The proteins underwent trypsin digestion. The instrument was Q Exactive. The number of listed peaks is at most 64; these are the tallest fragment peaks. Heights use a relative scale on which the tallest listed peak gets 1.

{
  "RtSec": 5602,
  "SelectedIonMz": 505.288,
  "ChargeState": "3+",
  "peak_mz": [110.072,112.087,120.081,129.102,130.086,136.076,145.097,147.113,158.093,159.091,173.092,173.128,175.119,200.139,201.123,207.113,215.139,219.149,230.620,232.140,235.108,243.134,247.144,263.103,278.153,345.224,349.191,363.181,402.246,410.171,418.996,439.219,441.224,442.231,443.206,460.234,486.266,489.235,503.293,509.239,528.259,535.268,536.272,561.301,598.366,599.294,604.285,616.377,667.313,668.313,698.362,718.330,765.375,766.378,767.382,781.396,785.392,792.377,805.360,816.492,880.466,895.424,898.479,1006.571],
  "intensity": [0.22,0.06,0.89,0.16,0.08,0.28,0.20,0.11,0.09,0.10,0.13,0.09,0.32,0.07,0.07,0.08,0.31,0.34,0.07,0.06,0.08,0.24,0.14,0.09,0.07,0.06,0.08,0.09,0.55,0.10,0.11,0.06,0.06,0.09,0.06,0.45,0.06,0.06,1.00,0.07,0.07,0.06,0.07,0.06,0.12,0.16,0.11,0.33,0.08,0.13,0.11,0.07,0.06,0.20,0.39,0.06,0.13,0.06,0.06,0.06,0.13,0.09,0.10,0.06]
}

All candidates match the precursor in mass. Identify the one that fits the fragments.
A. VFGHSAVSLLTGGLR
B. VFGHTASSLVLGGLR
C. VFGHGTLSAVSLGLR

Answer: A

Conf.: almost certain, 99%
Marked peaks:
imm H: 110.07
imm R-NH3: 112.09
imm F: 120.08
y1-NH3: 158.09
int SL-CO: 173.13
y1: 175.12
int SL: 201.12
int LT: 215.14
a2: 219.15
b2: 247.14
y3: 345.22
y4: 402.25
b4: 441.22
y5-NH3: 486.27
y5: 503.29
b5: 528.26
y6-H2O: 598.37
b6: 599.29
y6: 616.38
b7: 698.36
b8-H2O: 767.38
b8: 785.39
y8: 816.49
b9-H2O: 880.47
b9: 898.48